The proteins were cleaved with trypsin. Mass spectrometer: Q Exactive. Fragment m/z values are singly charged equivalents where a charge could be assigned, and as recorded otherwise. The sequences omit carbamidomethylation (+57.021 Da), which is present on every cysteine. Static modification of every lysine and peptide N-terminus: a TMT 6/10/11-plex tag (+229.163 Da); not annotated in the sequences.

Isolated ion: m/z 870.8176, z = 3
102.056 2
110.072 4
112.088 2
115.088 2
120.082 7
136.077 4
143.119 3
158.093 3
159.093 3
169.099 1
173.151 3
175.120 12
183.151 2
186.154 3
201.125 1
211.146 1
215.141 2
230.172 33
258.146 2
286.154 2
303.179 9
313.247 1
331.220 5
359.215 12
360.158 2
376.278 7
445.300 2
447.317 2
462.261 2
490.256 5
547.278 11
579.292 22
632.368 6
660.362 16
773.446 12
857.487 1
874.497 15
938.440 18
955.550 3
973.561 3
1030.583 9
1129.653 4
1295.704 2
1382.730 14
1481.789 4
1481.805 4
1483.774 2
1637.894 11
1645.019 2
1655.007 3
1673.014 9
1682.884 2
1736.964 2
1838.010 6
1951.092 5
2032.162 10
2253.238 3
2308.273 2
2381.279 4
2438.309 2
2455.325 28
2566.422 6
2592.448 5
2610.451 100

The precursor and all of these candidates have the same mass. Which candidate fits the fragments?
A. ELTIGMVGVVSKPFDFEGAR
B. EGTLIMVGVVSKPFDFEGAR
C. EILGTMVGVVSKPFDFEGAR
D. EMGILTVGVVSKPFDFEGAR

Selected: D, EMGILTVGVVSKPFDFEGAR. Ion types: b and y; matched: 17 for A, 17 for B, 17 for C and 23 for D.

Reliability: 99%
Identified fragments: 102.056 (E immonium), 112.088 (R-NH3 immonium), 120.082 (F immonium), 158.093 (y1-NH3), 175.120 (y1), 201.125 (int. TV), 215.141 (int. LT), 230.172 (cleaved tag), 258.146 (int. TVG), 286.154 (y3-NH3), 303.179 (y3), 331.220 (a1), 359.215 (b1), 360.158 (int. PFD), 445.300 (int. SK), 462.261 (a2), 490.256 (b2), 547.278 (b3), 579.292 (y5), 632.368 (a4), 660.362 (b4), 773.446 (b5), 874.497 (b6), 938.440 (y8), 955.550 (b7-H2O), 973.561 (b7), 1030.583 (b8), 1129.653 (b9), 1295.704 (y9), 1382.730 (y10), 1481.789 (y11), 1637.894 (y13), 1645.019 (a12), 1655.007 (b12-H2O), 1673.014 (b12), 1736.964 (y14), 1838.010 (y15), 1951.092 (y16), 2032.162 (b15), 2308.273 (b17), 2610.451 (p)